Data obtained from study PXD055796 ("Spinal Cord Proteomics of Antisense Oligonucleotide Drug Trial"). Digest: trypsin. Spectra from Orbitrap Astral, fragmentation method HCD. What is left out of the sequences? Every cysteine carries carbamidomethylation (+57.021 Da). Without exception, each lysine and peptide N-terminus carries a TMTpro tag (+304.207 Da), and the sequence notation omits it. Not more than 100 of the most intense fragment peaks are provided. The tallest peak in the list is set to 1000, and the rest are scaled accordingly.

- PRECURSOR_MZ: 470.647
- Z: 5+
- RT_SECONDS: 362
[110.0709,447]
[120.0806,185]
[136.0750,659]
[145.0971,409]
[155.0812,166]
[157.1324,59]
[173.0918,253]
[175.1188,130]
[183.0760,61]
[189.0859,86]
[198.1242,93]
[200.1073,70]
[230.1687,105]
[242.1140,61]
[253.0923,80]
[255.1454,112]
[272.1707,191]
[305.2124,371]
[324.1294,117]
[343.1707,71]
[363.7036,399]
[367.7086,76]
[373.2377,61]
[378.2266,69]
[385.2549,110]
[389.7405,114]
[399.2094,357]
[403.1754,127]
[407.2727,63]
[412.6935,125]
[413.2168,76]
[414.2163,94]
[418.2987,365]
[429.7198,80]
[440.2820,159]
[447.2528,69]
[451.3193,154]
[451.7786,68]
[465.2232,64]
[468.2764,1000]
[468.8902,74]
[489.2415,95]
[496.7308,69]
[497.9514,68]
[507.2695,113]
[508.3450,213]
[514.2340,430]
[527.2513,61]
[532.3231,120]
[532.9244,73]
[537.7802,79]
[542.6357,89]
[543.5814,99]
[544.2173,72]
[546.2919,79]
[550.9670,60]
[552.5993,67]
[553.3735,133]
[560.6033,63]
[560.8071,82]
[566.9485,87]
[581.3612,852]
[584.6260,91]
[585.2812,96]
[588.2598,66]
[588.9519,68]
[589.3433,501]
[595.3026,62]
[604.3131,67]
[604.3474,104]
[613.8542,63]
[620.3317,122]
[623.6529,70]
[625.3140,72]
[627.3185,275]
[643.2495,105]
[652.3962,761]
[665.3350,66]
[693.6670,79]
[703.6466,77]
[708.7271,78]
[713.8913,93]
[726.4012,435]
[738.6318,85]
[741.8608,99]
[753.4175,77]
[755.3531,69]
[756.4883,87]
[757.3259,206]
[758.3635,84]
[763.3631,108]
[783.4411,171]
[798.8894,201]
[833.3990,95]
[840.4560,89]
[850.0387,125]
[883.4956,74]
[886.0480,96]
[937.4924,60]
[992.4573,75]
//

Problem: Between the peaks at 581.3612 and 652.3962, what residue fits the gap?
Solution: Difference 71.0350, in line with alanine (A) (residue mass 71.0371).

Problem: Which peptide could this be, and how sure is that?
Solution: YLATASTMDHAR[+0.9840]HGFLPR (good)

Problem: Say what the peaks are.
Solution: 110.0709: imm(H), 120.0806: imm(F), 136.0750: imm(Y), 145.0971: internal AT-CO, 155.0812: internal AT-H2O, 173.0918: internal AT, 175.1188: y1, 189.0859: internal ST, 253.0923: internal DH, 255.1454: y2-NH3, 272.1707: y2, 305.2124: tag ion, 324.1294: internal DHA, 363.7036: y6²⁺, 385.2549: y3, 440.2820: a1, 468.2764: b1, 532.3231: y4, 532.9244: y14³⁺, 537.7802: y9-NH3²⁺, 546.2919: y9²⁺, 553.3735: a2, 581.3612: b2, 589.3433: y5, 595.3026: y10-NH3²⁺, 652.3962: b3, 726.4012: y6, 763.3631: y13²⁺, 798.8894: y14²⁺, 883.4956: y7, 937.4924: y8-NH3

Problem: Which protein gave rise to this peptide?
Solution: Myelin basic protein (MBP, P02686), residues 148 to 165.

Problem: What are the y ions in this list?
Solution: y1, y2, y3, y4, y5, y6, y7, y9, y13 and y14.